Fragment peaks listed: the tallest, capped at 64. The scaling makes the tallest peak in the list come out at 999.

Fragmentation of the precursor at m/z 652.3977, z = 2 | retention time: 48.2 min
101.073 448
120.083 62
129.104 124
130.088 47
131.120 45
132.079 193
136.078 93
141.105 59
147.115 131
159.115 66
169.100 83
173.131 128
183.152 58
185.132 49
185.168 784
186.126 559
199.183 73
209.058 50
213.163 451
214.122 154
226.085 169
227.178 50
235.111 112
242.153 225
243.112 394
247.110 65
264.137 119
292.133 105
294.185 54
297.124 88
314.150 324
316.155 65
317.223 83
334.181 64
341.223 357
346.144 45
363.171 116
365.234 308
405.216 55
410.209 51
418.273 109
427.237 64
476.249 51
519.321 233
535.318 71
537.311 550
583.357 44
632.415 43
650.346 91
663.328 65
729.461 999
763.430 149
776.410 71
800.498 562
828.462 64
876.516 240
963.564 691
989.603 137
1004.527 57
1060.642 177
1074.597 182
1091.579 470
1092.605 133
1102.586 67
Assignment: VLQYAPITTGLK, probability 0.90
Mods: none
Error: +20.0 ppm
Intensity explained: 60%
Backbone bonds with an ion: 8 of 11
Protein match: Dihydroorotase (pyrC, A0AAW8RA82)
Protein's organism: Carnobacterium divergens
Neutral mass: 1302.781 Da
Identified fragments: 101.07 imm. Q, 129.10 y1-H2O, 130.09 y1-NH3, 136.08 imm. Y, 141.11 int. AP-CO, 147.12 y1, 169.10 int. AP, 185.17 a2, 213.16 b2, 235.11 int. YA, 242.15 int. LQ, 264.14 int. QY-CO, 292.13 int. QY, 317.22 y3, 341.22 b3, 363.17 int. QYA, 365.23 y7 2+, 405.22 int. LQY, 418.27 y4, 519.32 y5, 537.31 y10-H2O 2+, 583.36 int. PITTGL, 729.46 y7, 800.50 y8, 963.56 y9, 1074.60 y10-NH3
Further peaks fit a co-eluting peptide: NQAILLDTSSLK (2+, m/z 651.88): 243.11 b2, 314.15 b3, 427.24 b4, 535.32 y5, 650.35 y6, 763.43 y7, 876.52 y8, 989.60 y9, 1060.64 y10

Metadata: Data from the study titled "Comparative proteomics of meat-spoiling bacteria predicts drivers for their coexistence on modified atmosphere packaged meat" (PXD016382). Experimental condition: material: bacterial cells; medium: meat simulation medium; time: exponential growth phase. The protease here was trypsin. Instrument = Q Exactive HF-X; fragmentation = HCD.